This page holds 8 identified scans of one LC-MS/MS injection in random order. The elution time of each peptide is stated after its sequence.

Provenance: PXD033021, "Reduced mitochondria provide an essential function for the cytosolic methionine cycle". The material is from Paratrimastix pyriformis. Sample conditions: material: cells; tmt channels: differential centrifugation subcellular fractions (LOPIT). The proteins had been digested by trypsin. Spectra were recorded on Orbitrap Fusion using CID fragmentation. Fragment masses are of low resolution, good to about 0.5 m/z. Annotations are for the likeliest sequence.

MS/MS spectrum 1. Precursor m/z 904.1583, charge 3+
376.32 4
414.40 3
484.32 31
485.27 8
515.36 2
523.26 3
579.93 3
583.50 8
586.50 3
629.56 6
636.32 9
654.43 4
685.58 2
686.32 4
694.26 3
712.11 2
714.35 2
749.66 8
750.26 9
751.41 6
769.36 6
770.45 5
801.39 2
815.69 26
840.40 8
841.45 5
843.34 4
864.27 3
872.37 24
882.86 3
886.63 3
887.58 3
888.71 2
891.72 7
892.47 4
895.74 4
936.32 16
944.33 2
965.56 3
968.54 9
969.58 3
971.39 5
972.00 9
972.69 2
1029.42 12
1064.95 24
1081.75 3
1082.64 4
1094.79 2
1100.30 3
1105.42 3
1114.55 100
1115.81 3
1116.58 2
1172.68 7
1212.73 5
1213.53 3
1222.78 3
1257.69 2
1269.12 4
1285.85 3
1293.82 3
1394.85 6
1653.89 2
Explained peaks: y4 at 484.32, y5 +V at 583.50, y6 +A at 654.43, y7 +D at 769.36, y8 +A at 840.40, y9 +Q at 968.54, y10 +I at 1081.75, y11 +M at 1212.73, b8(2+) at 579.93, b9 +V at 1257.69, b9(2+) at 629.56, b11(2+) +LQ at 750.26, b12(2+) +M at 815.69, b13(2+) +I at 872.37, b14(2+) +Q at 936.32, b15(2+) +A at 972.00, b16(2+) +D at 1029.42, b17(2+) +A at 1064.95, b18(2+) +V at 1114.55, y6-18 at 636.32, y4 M+1 at 485.27, y8 M+1 at 841.45, y9 M+1 at 969.58
Peptide: [+229.1629]-THQVGNEYVLQMIQADAVPVLR (confidence 0.99)
Retention time: 130.5 min

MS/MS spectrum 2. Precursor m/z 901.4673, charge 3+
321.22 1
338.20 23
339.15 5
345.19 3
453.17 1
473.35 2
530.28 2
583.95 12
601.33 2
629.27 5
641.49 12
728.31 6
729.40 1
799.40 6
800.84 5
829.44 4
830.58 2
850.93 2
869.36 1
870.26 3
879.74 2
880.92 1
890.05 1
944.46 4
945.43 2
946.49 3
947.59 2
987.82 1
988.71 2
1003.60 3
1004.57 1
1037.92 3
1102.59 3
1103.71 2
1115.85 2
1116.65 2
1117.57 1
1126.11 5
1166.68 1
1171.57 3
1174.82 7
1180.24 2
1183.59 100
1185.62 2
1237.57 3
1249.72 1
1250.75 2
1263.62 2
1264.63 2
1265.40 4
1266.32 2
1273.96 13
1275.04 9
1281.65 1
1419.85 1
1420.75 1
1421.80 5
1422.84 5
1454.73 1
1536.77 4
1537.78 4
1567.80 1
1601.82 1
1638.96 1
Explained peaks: y2 +YR at 338.20, y7(2+) at 583.95, y8 +D at 1281.65, y8(2+) at 641.49, y11(2+) +FGD at 800.84, y18(2+) at 1115.85, b1 +[+229.1629]-D at 345.19, b3 +QG at 530.28, b4 +V at 629.27, b5 +V at 728.31, b6 +A at 799.40, b7 +F at 946.49, b8 +G at 1003.60, b9 +V at 1102.59, b12 +FGD at 1421.80, b13 +D at 1536.77, b18(2+) at 1183.59, a4 at 601.33, b5 M+1 at 729.40, b7 M+1 at 947.59, b8 M+1 at 1004.57, b9 M+1 at 1103.71, b12 M+1 at 1422.84, b13 M+1 at 1537.78
Peptide: [+229.1629]-DQGVVAFGVFGDDLNK[+229.1629]EDYR (confidence 0.99)
Retention time: 120.7 min

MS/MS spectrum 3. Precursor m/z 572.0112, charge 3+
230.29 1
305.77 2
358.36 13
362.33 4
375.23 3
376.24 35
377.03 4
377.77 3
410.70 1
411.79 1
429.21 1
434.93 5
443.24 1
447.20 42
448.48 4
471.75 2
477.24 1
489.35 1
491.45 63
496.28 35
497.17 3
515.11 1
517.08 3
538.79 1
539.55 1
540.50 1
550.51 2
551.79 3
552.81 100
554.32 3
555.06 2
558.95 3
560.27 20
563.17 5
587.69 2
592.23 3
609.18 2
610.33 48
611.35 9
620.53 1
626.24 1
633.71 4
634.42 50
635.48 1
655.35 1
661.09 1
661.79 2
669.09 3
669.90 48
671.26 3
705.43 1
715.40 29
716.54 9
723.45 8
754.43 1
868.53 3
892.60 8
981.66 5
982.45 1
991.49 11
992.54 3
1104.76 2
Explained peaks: y1 +K[+229.1629] at 376.24, y2 +A at 447.20, y3 +Y at 610.33, y4 +I at 723.45, y4(2+) at 362.33, b6 at 892.60, b7 +V at 991.49, b7(2+) at 496.28, b8 +I at 1104.76, b8(2+) at 552.81, b9(2+) +Y at 634.42, b10(2+) +A at 669.90, y1-18 at 358.36, y3 M+1 at 611.35, b7 M+1 at 992.54
Peptide: [+229.1629]-LVSYAEVIYAK[+229.1629] (confidence 0.99)
Retention time: 124.2 min

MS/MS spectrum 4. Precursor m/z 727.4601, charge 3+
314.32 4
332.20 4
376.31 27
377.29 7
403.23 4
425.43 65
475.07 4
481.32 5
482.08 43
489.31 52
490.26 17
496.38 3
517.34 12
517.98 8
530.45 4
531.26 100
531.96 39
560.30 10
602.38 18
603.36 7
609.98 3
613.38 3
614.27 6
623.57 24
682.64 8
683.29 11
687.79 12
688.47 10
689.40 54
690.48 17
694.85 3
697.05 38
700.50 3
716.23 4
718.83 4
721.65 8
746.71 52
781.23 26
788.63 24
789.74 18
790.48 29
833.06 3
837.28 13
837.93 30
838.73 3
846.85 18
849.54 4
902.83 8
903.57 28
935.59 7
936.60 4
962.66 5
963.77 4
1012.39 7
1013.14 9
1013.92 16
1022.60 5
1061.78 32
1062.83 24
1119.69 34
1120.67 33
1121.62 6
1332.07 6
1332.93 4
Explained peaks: y1 +K[+229.1629] at 376.31, y2 +L at 489.31, y3 +I at 602.38, y4 +S at 689.40, y5 +V at 788.63, y6 +F at 935.59, y7 +S at 1022.60, y8 +P at 1119.69, y8(2+) at 560.30, y9(2+) +V at 609.98, y12(2+) +K[+229.1629]DL at 902.83, b3 +[+229.1629]-FK[+229.1629]D at 849.54, b3(2+) at 425.43, b4 +L at 962.66, b4(2+) at 482.08, b5 +V at 1061.78, b5(2+) at 531.26, b7(2+) +PS at 623.57, b8(2+) +F at 697.05, b9(2+) +V at 746.71, b11(2+) +SI at 846.85, b10-18(2+) at 781.23, b11-18(2+) or b11-17(2+) at 837.93, p-18(3+) at 721.65, y2 M+1 at 490.26, y3 M+1 at 603.36, y4 M+1 at 690.48, y6 M+1 at 936.60, b5 M+1 at 1062.83
Peptide: [+229.1629]-FK[+229.1629]DLVPSFVSILK[+229.1629] (confidence 0.99)
Retention time: 148.2 min

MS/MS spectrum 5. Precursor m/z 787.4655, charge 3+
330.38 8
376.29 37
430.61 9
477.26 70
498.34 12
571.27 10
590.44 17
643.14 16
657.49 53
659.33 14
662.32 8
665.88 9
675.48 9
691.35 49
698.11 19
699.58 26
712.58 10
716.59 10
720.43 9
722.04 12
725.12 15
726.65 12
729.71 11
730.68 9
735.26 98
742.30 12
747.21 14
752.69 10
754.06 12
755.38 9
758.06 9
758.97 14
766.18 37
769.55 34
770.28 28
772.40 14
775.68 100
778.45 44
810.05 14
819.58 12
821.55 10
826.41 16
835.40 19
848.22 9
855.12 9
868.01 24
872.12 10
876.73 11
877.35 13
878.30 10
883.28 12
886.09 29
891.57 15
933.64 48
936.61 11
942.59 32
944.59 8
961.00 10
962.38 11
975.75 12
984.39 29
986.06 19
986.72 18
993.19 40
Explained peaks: y1 +K[+229.1629] at 376.29, y2 +T at 477.26, y3 +L at 590.44, y4 +T at 691.35, y5 +S at 778.45, y6 +L at 891.57, b11(2+) at 735.26, b13(2+) +LS at 835.40, b14(2+) +T at 886.09, b15(2+) +L at 942.59, b16(2+) +T at 993.19, y7-18 at 944.59, b15-18(2+) at 933.64
Peptide: [+229.1629]-LRLDDDQLSLALSTLTK[+229.1629] (confidence 0.99)
Retention time: 141.8 min

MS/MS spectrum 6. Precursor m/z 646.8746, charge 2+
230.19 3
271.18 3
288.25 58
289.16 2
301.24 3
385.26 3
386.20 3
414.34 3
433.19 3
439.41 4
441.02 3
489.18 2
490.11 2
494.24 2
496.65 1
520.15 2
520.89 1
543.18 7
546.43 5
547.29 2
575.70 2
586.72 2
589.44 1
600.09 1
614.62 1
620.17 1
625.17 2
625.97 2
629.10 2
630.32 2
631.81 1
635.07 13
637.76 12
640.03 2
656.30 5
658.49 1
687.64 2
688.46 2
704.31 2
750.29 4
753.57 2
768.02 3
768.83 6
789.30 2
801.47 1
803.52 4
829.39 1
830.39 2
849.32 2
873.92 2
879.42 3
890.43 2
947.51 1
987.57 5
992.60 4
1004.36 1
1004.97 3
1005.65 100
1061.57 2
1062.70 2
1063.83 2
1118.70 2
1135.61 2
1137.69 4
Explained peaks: y2 +LR at 288.25, y7 at 879.42, y8 +I at 992.60, b1 +[+229.1629]-A at 301.24, b2 +I at 414.34, b3 +E at 543.18, b4 +L at 656.30, b5 +F at 803.52, b7 +SD at 1005.65, b8 +L at 1118.70, y2-17 at 271.18, y3-18 at 385.26, b7-18 at 987.57, p-18(2+) at 637.76
Peptide: [+229.1629]-AIELFSDLR (confidence 0.99)
Retention time: 120.2 min

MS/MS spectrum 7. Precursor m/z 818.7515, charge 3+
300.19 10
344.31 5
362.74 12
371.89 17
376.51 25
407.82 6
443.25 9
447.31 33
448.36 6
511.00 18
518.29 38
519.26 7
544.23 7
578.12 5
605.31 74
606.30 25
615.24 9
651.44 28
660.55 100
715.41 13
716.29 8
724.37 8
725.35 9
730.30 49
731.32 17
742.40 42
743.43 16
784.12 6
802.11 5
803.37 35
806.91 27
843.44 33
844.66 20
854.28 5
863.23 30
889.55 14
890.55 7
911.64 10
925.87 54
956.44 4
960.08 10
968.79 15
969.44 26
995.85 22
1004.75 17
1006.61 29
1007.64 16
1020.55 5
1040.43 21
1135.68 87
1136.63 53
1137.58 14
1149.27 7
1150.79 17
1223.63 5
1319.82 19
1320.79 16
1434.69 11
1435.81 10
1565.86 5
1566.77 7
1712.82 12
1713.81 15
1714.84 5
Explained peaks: y1 +K[+229.1629] at 376.51, y2 +A at 447.31, y3 +A at 518.29, y4 +S at 605.31, y5 +H at 742.40, y5(2+) at 371.89, y6 +F at 889.55, y7 +M at 1020.55, y7(2+) at 511.00, y13(2+) at 863.23, y15(2+) +AD at 956.44, b1 +[+229.1629]-N at 344.31, b2 +V at 443.25, b3 +T at 544.23, b4 +A at 615.24, b5 +D at 730.30, b6 +I at 843.44, b11 at 1434.69, b12 +M at 1565.86, b13 +F at 1712.82, b14(2+) +H at 925.87, b15(2+) +S at 969.44, b16(2+) +A at 1004.75, b17(2+) +A at 1040.43, y5-18 at 724.37, y14-18(2+) at 911.64, b15-18(2+) at 960.08, b10-18(2+) or y10-18(2+) at 651.44, y10(2+) or b10(2+) at 660.55, y11(2+) or y5-17 at 725.35, b7 or y16(2+) at 1006.61, y8 or b8 at 1135.68, y10 or b10 at 1319.82, y2 M+1 at 448.36, y3 M+1 at 519.26, y4 M+1 at 606.30, b5 M+1 at 731.32, y5 M+1 at 743.43, y6 M+1 at 890.55, b11 M+1 at 1435.81, b12 M+1 at 1566.77, b13 M+1 at 1713.81
Peptide: [+229.1629]-NVTADIYEPSDMFHSAAK[+229.1629] (confidence 0.99)
Retention time: 103.4 min

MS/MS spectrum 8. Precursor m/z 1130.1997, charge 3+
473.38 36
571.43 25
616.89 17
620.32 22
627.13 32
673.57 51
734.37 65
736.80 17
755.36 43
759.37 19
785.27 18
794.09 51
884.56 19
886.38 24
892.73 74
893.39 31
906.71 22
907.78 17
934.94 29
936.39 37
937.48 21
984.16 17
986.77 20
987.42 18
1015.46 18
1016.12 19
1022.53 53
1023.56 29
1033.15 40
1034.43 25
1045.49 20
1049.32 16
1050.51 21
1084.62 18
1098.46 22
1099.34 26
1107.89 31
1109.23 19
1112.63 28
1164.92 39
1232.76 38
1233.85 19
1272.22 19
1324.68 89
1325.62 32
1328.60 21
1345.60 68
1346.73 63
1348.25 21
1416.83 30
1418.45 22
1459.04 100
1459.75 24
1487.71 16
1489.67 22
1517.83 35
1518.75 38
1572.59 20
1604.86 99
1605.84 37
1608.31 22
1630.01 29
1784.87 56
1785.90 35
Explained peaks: y4 at 473.38, y5 +F at 620.32, y6 +N at 734.37, y10 at 1164.92, y11 +C[+57.0215] at 1324.68, y12 +Y at 1487.71, y15 +PEA at 1784.87, y15(2+) at 892.73, y16(2+) +S at 936.39, y18(2+) +AT at 1022.53, y20(2+) +GI at 1107.89, b5 at 755.36, b6 +M at 886.38, b7 +E at 1015.46, b9 +C[+57.0215]G at 1232.76, b9(2+) at 616.89, b10 +I at 1345.60, b11 +A at 1416.83, b12 +T at 1517.83, b13 +S at 1604.86, b17(2+) at 1033.15, b24(2+) at 1459.04, b26(2+) +NL at 1572.59, b22(2+) or b10-17 at 1328.60, b9 M+1 at 1233.85, y11 M+1 at 1325.62, b10 M+1 at 1346.73, b12 M+1 at 1518.75, b13 M+1 at 1605.84, y15 M+1 at 1785.90
Peptide: [+229.1629]-LGQVQMEC[+57.0215]GIATSPEAYC[+57.0215]DDSLNFNLAR (confidence 0.99)
Retention time: 136.8 min